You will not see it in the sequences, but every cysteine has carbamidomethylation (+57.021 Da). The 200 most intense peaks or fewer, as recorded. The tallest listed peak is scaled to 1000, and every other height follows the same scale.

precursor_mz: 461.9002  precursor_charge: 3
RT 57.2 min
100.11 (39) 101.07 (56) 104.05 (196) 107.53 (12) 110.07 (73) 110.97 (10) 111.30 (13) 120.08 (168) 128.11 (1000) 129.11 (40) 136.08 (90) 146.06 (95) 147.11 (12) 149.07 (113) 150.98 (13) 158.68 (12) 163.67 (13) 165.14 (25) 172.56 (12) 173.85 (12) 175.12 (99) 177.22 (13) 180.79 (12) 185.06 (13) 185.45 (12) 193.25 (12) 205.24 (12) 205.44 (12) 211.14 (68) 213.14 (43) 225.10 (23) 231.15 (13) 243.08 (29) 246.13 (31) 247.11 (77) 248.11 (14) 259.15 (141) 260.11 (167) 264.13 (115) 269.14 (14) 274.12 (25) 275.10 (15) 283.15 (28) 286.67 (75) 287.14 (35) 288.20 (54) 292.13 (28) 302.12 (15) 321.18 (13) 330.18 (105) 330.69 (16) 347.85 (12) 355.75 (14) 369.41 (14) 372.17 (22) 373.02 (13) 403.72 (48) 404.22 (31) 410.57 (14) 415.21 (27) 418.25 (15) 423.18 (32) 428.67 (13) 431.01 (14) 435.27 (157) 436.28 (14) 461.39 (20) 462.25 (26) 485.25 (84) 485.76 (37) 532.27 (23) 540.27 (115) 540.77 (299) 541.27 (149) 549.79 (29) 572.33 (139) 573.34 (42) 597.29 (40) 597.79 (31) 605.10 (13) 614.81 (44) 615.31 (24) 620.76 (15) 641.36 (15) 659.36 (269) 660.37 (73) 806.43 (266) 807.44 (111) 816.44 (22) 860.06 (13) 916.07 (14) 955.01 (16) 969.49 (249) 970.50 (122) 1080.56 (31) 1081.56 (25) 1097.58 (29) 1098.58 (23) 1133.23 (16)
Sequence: [Acetyl]-IMQYFSHFIR (firm, 99%)
Formula: C66H94N16O15S
Mass error: -1.3 ppm
Order not fixed by the main ion series: none
Peaks accounted for:
a1: 128.11
y8-NH3++: 540.77
y5: 659.36
y6: 806.43
y7: 969.49
imm. M: 104.05
imm. F: 120.08
internal MQ: 260.11
y3: 435.27
y8-NH3++ iso1: 541.27
a2: 259.15
y4: 572.33
y7 iso1: 970.50
internal QY-CO: 264.13
y8-H2O++: 540.27
y6 iso1: 807.44
y5++: 330.18
y1: 175.12
imm. Y: 136.08
y7++: 485.25
y4++: 286.67
y5 iso1: 660.37
imm. H: 110.07
imm. Q: 101.07
y2: 288.20
y6++: 403.72
y9++: 614.81
a1 iso1: 129.11
y7++ iso1: 485.76
b2: 287.14
y6++ iso1: 404.22
internal QY: 292.13
b3: 415.21
y9++ iso1: 615.31
internal SH: 225.10
y5++ iso1: 330.69
y3-NH3: 418.25
b2-H2O: 269.14
y5-H2O++: 321.18

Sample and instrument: Organism: Homo sapiens. Proteins were subjected to digestion with trypsin. Fragmented by HCD.